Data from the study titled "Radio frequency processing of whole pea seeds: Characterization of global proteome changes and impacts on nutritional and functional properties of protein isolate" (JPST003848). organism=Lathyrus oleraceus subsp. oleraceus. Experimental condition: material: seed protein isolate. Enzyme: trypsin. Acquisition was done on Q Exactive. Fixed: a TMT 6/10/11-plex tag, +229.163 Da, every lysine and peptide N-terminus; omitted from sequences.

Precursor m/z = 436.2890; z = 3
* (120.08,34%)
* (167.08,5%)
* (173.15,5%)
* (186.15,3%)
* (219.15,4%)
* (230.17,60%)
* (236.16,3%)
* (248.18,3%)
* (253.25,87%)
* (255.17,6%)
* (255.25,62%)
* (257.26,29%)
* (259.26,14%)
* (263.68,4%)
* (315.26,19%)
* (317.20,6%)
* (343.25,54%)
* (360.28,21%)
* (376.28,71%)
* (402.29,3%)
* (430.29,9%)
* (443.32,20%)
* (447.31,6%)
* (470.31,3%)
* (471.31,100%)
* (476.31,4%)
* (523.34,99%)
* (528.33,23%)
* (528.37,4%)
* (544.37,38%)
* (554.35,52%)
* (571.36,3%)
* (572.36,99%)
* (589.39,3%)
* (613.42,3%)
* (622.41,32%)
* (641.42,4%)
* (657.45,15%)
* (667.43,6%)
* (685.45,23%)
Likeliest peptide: LQTLVFK
Assignment confidence: 0.99
Theoretical neutral mass: 1305.8426 Da
Mass error: +2.0 ppm
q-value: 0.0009
Measured neutral mass: 1305.845 Da
Peak annotations:
* 376.28 = y1
* 523.34 = y2
* 622.41 = y3
* 343.25 = b1
* 471.31 = b2
* 572.36 = b3
* 685.45 = b4
* 554.35 = b3-H2O
* 667.43 = b4-H2O
* 315.26 = a1
* 443.32 = a2
* 544.37 = a3
* 657.45 = a4
* 430.29 = precursor-H2O³⁺
* 120.08 = imm. F
* 230.17 = cleaved tag